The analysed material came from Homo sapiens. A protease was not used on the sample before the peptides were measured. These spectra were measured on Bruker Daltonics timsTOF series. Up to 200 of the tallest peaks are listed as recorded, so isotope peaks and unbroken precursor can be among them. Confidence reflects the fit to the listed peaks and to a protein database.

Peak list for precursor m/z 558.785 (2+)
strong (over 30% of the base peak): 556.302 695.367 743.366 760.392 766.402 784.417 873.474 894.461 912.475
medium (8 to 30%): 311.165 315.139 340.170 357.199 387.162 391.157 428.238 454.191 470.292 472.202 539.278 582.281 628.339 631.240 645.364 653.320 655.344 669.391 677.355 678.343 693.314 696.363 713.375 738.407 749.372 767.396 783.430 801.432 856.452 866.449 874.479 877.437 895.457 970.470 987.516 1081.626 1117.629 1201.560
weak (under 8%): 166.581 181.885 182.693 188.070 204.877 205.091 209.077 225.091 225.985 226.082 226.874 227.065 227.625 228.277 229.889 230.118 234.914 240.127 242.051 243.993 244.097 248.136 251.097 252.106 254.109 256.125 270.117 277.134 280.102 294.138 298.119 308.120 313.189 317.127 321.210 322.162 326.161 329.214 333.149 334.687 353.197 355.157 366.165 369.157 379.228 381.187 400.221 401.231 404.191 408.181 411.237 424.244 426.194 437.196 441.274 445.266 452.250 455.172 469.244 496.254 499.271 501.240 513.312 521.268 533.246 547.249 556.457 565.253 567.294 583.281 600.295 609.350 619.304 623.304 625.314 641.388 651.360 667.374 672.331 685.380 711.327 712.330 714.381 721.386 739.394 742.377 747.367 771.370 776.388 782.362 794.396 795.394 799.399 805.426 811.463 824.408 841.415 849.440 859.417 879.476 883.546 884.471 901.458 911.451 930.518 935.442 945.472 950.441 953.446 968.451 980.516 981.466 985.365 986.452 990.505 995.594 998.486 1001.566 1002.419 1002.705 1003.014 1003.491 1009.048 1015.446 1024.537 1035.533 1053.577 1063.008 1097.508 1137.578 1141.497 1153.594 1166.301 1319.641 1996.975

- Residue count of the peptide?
  9 residues in total.

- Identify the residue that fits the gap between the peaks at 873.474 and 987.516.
  The gap amounts to 114.042; the matching residue is asparagine (N) at residue mass 114.043.

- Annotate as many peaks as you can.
  205.091: y1 +W; 333.149: y2 +Q; 404.191: y3 +A; 645.364: y5 +KI; 760.392: y6 +D; 873.474: y7 +I; 987.516: y8 +N; 244.097: b2 +EN; 472.202: b4 +ID; 600.295: b5 +K; 713.375: b6 +I; 357.199: b6 2+; 784.417: b7 +A; 912.475: b8 +Q; 315.139: y2-H2O; 387.162: y3-NH3; 499.271: y4-H2O; 628.339: y5-NH3; 742.377: y6-H2O; 743.366: y6-NH3; 856.452: y7-NH3; 428.238: y7-H2O 2+; 226.082: b2-H2O; 227.065: b2-NH3; 454.191: b4-H2O; 455.172: b4-NH3; 582.281: b5-H2O; 695.367: b6-H2O; 766.402: b7-H2O; 767.396: b7-NH3; 894.461: b8-H2O; 685.380: a6; 884.471: a8; 313.189: internal IAQ; 441.274: internal KIAQ; 470.292: internal IDKI; 583.281: b5-H2O isotope; 696.363: b6-H2O isotope; 714.381: b6 isotope; 874.479: y7 isotope; 895.457: b8-H2O isotope

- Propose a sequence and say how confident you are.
  1. ENIDKIAQW 99%

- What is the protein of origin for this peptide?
  Rho guanine nucleotide exchange factor 9 (ARHGEF9, O43307), residues 292 to 300; it is shared, with other genes numbering 1.